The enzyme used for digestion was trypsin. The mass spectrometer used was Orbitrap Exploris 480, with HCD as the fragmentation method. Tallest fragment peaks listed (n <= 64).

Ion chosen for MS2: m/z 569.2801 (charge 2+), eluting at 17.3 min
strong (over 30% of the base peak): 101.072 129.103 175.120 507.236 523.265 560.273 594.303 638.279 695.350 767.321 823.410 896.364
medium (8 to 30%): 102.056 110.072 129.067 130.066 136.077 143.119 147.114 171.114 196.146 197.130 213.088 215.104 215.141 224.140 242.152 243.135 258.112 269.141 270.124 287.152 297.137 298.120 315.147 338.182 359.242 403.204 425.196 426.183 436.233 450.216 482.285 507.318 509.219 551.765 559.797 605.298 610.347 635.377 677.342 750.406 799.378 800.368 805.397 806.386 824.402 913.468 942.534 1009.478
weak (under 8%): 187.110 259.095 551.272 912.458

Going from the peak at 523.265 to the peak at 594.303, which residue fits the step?
Observed difference: 71.038. Matching residue: alanine (A). Residue mass: 71.037.

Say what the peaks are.
y1 +R: 175.120
y3 +FN: 436.233
y4 +S: 523.265
y5 +A: 594.303
y6 +T: 695.350
y7 +Q: 823.410
b2 +QW: 315.147
y6-H2O: 677.342
y7-H2O: 805.397
y7-NH3: 806.386
y7-H2O(2+): 403.204
b2-H2O: 297.137
b2-NH3: 298.120
b3-H2O: 425.196
b3-NH3: 426.183
a1: 101.072
a2: 287.152
precursor-H2O(2+): 560.273

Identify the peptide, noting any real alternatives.
QWQTASFNR, 0.99
Probably mixed in: AGLEEMGGMSR [z=2] - b2 129.067, b3 242.152, y4 450.216, y5 507.236, y6 638.279, y7 767.321, y8 896.364